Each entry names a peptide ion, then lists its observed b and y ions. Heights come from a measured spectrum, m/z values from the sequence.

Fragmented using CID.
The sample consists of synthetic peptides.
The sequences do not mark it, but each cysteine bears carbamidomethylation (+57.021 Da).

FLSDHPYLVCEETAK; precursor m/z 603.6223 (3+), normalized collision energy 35
218.150 11 y2
261.160 366 b2
289.145 3 y5++
300.642 3 b5++
319.198 34 y3
348.192 19 b3
349.169 4 b6++
369.160 263 y6++
418.695 261 y7++
430.701 61 b7++
448.240 72 y4
463.219 29 b4
475.237 36 y8++
487.243 217 b8++
556.768 9 y9++
577.283 236 y5
605.295 9 y10++
673.824 135 y11++
681.313 33 b11++
697.330 4 b6
731.338 137 y12++
737.313 999 y6
745.835 17 b12++
796.359 29 b13++
831.396 321 y14++
831.877 309 b14++
836.382 344 y7
860.394 83 b7
949.466 116 y8
973.478 318 b8
1072.546 140 b9
1112.529 16 y9
1209.582 73 y10
1232.577 6 b10
1346.641 1 y11
1361.620 1 b11
1548.700 1 y13

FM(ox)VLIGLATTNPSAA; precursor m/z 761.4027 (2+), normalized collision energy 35
295.111 19 b2
345.177 192 y4
394.180 92 b3
459.220 246 y5
507.264 150 b4
560.267 90 y6
620.348 498 b5
661.315 999 y7
677.369 91 b6
732.352 979 y8
790.453 981 b7
845.436 82 y9
861.490 817 b8
902.458 633 y10
962.538 117 b9
1015.542 208 y11
1063.586 251 b10
1128.626 121 y12
1177.629 259 b11
1227.694 3 y13
1274.681 11 b12
1361.713 36 b13

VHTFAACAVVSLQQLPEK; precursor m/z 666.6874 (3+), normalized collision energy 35
187.108 1 y3++
237.135 4 b2
243.129 16 b4++
276.155 19 y2
307.679 1 y5++
314.166 7 b6++
338.182 15 b3
373.208 650 y3
428.250 30 y7++
429.700 75 b8++
479.234 173 b9++
485.251 14 b4
486.292 259 y4
521.301 109 y9++
528.768 204 b10++
556.288 33 b5
572.284 146 b11++
606.353 28 y11++
614.351 169 y5
627.325 19 b6
628.826 89 b12++
692.856 134 b13++
721.887 27 y13++
742.409 304 y6
756.885 377 b14++
757.406 377 y14++
787.356 70 b7
813.427 999 b15++
855.493 84 y7
858.393 60 b8
861.953 27 b16++
881.464 32 y16++
942.525 205 y8
949.993 3 y17++
957.461 123 b9
1041.594 59 y9
1056.530 50 b10
1140.662 18 y10
1143.562 4 b11
1256.646 6 b12
1384.704 1 b13

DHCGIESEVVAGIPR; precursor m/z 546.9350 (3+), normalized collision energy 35
175.119 20 y1
207.066 4 b3++
235.576 4 b4++
253.093 12 b2
257.161 7 y5++
272.172 140 y2
292.118 4 b5++
306.695 64 y6++
356.229 24 y7++
356.640 24 b6++
385.256 125 y3
400.156 17 b7++
413.124 13 b3
420.751 10 y8++
442.277 999 y4
464.677 72 b8++
470.145 32 b4
513.314 340 y5
514.211 485 b9++
563.745 341 b10++
583.229 20 b5
585.330 117 y11++
599.264 915 b11++
612.383 182 y6
627.775 266 b12++
684.317 373 b13++
711.451 32 y7
712.272 26 b6
732.843 26 b14++
762.385 6 y14++
799.304 4 b7
840.494 4 y8
927.526 3 y9
928.346 36 b8
1027.415 64 b9
1126.483 3 b10
1254.542 2 b12

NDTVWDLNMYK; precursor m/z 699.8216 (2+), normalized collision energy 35
230.077 63 b2
310.176 48 y2
331.125 53 b3
392.189 1 y6++
430.193 97 b4
441.217 51 y3
485.229 11 y7++
534.763 4 y8++
555.260 125 y4
585.287 29 y9++
616.273 73 b5
642.800 14 y10++
668.344 80 y5
731.299 26 b6
783.371 209 y6
844.384 51 b7
958.427 24 b8
969.450 999 y7
1068.518 208 y8
1089.467 50 b9
1169.566 146 y9
1252.530 39 b10
1284.593 3 y10

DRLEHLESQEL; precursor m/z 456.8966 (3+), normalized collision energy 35
132.102 29 y1
193.113 1 b3++
261.145 13 y2
272.135 4 b2
326.164 17 b5++
385.219 8 b3
389.203 8 y3
428.214 21 y7++
447.227 69 b7++
490.743 27 b8++
514.262 8 b4
549.277 7 y9++
554.773 177 b9++
605.278 10 y5
619.294 999 b10++
627.328 18 y10++
651.321 10 b5
718.362 2 y6
764.405 4 b6
855.421 1 y7
893.448 2 b7
980.480 1 b8
1108.538 1 b9

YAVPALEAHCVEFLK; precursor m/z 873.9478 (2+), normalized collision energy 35
260.197 2 y2
334.176 6 b3
407.265 21 y3
431.229 2 b4
502.255 7 y8++
502.266 7 b5
536.308 15 y4
566.776 1 y9++
606.298 1 b11++
615.350 15 b6
623.318 26 y10++
635.376 9 y5
658.837 6 y11++
670.819 5 b12++
707.363 999 y12++
744.353 32 b13++
744.393 32 b7
756.898 139 y13++
792.416 5 y14++
795.407 39 y6
800.895 4 b14++
815.430 18 b8
932.466 77 y7
952.489 17 b9
1003.503 72 y8
1112.519 7 b10
1132.546 84 y9
1211.588 15 b11
1245.630 33 y10
1316.667 16 y11
1340.630 31 b12
1413.719 162 y12
1487.699 17 b13
1512.788 2 y13
1583.825 1 y14
1600.783 18 b14

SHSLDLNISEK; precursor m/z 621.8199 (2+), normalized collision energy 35
225.098 314 b2
276.155 16 y2
312.130 85 b3
363.187 93 y3
425.214 23 b4
440.730 2 b8++
466.258 1 y8++
476.271 30 y4
540.241 116 b5
578.304 88 y10++
590.314 63 y5
653.325 26 b6
703.398 140 y6
767.368 38 b7
818.425 167 y7
880.452 79 b8
931.509 346 y8
967.484 15 b9
1018.542 999 y9
1096.527 48 b10

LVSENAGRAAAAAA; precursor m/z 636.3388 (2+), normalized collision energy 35
213.160 5 b2
232.129 17 y3
300.192 3 b3
301.174 1 y7++
303.166 31 y4
329.685 1 y8++
365.204 1 y9++
374.203 10 y5
414.222 2 b8++
422.225 1 y10++
429.234 3 b4
445.241 8 y6
449.741 7 b9++
485.259 74 b10++
520.778 308 b11++
530.263 22 y12++
556.296 999 b12++
591.815 885 b13++
601.342 13 y7
614.314 21 b6
658.363 22 y8
671.336 3 b7
729.400 8 y9
827.437 23 b8
843.443 8 y10
898.474 27 b9
969.511 107 b10
972.486 5 y11
1040.548 97 b11
1059.518 24 y12
1111.585 43 b12
1182.623 1 b13

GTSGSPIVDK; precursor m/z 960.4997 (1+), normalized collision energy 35
303.130 2 b4
361.208 166 y3
390.162 29 b5
474.292 25 y4
487.215 36 b6
571.345 999 y5
600.299 119 b7
658.377 109 y6
699.367 222 b8
715.398 220 y7
802.430 267 y8
814.394 254 b9
903.478 24 y9

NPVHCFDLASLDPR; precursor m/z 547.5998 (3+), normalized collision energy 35
175.119 24 y1
194.103 5 y3++
212.103 5 b2
250.645 3 y4++
272.172 861 y2
294.161 28 y5++
304.634 2 b5++
311.171 4 b3
329.680 47 y6++
378.168 12 b6++
386.222 24 y7++
387.199 182 y3
435.682 77 b7++
448.230 12 b4
492.224 267 b8++
500.283 200 y4
527.742 628 b9++
571.258 254 b10++
587.315 569 y5
597.285 9 y10++
608.261 2 b5
627.800 156 b11++
658.352 189 y6
665.814 12 y11++
685.314 999 b12++
715.348 12 y12++
755.329 19 b6
763.875 8 y13++
771.436 21 y7
870.356 75 b7
886.463 8 y8
983.440 82 b8
1033.531 1 y9
1054.477 66 b9
1141.510 5 b10

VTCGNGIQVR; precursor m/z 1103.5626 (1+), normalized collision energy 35
361.154 7 b3
402.246 40 y3
418.175 12 b4
515.330 875 y4
532.218 692 b5
572.352 999 y5
686.394 4 y6
702.324 4 b7
743.416 271 y7
929.451 40 b9
1004.494 5 y9